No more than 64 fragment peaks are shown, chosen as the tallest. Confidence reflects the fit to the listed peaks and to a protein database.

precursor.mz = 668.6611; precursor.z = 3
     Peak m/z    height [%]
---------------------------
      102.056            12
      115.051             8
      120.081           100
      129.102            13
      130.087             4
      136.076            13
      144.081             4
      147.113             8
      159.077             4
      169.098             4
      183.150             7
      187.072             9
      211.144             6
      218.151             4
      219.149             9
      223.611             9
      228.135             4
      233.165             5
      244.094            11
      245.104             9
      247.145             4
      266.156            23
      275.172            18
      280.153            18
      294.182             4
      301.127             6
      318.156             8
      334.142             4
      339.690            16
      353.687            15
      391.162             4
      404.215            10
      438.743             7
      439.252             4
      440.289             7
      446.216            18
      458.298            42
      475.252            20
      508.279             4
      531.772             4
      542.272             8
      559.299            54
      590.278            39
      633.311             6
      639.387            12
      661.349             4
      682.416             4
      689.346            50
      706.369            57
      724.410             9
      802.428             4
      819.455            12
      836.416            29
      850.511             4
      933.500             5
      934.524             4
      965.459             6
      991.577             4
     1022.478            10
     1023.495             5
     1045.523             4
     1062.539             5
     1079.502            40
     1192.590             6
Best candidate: [Acetyl]-M[Oxidation]PHQLFIGGEFVDAEGAK
Chance of being right: 0.90
PTMs: acetylation on the N-terminus and oxidation on M1; Molecular formula: C90H134N22O28S; Theoretical neutral mass: 2002.9459 Da; Mass error: +7.8 ppm; Bond coverage: 12 of 17; Organism: Homo sapiens; Order not fixed by the main ion series: M1-F6
What each peak is: imm(E) (102.06) | int GG (115.05) | imm(F) (120.08) | y(1)-H2O (129.10) | y(1)-NH3 (130.09) | y(1) (147.11) | int GE-CO (159.08) | int GE (187.07) | y(2) (218.15) | int FV-CO (219.15) | int IGG (228.14) | int GGE (244.09) | int FV (247.15) | y(3) (275.17) | int GEF (334.14) | int GGEF (391.16) | y(4) (404.22) | y(5) (475.25) | y(6) (590.28) | y(7) (689.35) | y(8) (836.42) | y(9) (965.46) | y(10) (1022.48) | y(11) (1079.50) | y(12) (1192.59)

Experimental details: The sample was sourced from Homo sapiens. Protease for the digest: trypsin. Method used for fragmentation: HCD.